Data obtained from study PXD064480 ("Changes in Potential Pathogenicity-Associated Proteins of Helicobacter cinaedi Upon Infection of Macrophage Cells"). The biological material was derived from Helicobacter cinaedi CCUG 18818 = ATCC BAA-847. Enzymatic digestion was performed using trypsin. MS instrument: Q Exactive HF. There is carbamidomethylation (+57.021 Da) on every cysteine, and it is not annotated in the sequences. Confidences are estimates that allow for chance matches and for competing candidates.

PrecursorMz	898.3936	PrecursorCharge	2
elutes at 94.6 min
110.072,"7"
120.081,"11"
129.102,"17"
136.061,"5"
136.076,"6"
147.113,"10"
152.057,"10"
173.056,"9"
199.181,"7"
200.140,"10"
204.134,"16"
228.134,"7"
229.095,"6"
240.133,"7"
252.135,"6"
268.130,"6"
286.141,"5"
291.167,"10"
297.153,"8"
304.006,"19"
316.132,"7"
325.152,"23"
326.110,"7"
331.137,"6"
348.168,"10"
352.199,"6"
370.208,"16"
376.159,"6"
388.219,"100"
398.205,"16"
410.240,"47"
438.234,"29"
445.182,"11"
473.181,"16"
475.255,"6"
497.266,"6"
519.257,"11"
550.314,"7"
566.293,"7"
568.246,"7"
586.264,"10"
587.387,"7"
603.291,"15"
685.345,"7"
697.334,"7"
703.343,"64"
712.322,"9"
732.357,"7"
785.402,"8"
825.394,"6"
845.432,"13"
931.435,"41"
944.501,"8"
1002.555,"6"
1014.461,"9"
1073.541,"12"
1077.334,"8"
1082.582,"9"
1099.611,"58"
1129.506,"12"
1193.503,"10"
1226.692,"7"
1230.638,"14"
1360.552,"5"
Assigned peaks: {"147.11": "y1 +K", "204.13": "y2 +G", "291.17": "y3 +S", "388.22": "y4 +P", "519.26": "y5 +M", "703.34": "y7 +PS", "931.44": "y9 +PM", "1193.50": "y11 +DM(ox)", "229.10": "b4", "376.16": "b5 +F", "603.29": "b7 +NL", "129.10": "y1-H2O", "370.21": "y4-H2O", "685.35": "y7-H2O", "1129.51": "y11-CH4SO", "473.18": "b6-NH3", "586.26": "b7-NH3", "348.17": "a5", "316.13": "int MPS", "120.08": "imm F"}
What it could be: {"GGGGFNLDM(ox)PMPSMPSGK": "99%"}
Mods: oxidation on M9
Chemical formula: C75H118N20O25S3
Calculated mass: 1794.7739 Da
Matched intensity: 45%
Backbone bonds with an ion: 10 of 17
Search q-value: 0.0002
Protein's organism: Helicobacter cinaedi
Observed mass: 1794.773 Da
Order not shown by the fragments: N6-L7, D8-M9, P10-M11, P12-S13